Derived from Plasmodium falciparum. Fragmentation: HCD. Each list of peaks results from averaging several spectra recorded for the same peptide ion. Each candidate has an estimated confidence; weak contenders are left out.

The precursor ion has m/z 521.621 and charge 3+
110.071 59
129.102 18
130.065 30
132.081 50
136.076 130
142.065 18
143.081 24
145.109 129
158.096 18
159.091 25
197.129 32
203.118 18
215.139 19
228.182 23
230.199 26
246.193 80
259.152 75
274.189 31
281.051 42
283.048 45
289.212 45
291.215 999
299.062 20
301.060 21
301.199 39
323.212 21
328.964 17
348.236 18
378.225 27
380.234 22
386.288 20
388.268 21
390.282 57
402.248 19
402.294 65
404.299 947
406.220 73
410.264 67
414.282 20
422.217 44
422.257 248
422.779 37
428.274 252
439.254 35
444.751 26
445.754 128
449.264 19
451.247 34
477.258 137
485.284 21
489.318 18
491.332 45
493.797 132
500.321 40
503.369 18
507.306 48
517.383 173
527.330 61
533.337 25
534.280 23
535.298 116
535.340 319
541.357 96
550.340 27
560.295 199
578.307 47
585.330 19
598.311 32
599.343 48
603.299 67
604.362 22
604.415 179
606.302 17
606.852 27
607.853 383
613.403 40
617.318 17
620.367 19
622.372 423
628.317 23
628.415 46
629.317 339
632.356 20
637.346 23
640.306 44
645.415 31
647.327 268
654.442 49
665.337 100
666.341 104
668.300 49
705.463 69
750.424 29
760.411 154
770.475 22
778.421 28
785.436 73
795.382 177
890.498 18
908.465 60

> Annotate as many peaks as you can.
291.215: y1
404.299: y2
622.372: y4
535.340: y3
647.327: b5-H2O
560.295: b4-H2O
760.411: b6-H2O
477.258: b3
136.076: imm Y
145.109: intact tag
665.337: b5
259.152: b1
406.220: b2
785.436: y5
578.307: b4
274.189: y1-NH3
750.424: a6
778.421: b6
378.225: a2
637.346: a5
604.362: y4-H2O
386.288: y2-H2O
449.264: a3

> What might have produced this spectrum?
- (+144.10)-NFATSLYSMIK(+144.10) (confident, 99%)

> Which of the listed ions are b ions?
b1, b2, b3, b4, b5 and b6.

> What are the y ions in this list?
y1, y2, y3, y4 and y5.

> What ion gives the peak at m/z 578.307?
Peak m/z 578.307 -> b4: the first 4 residues (NFAT), charge 1+.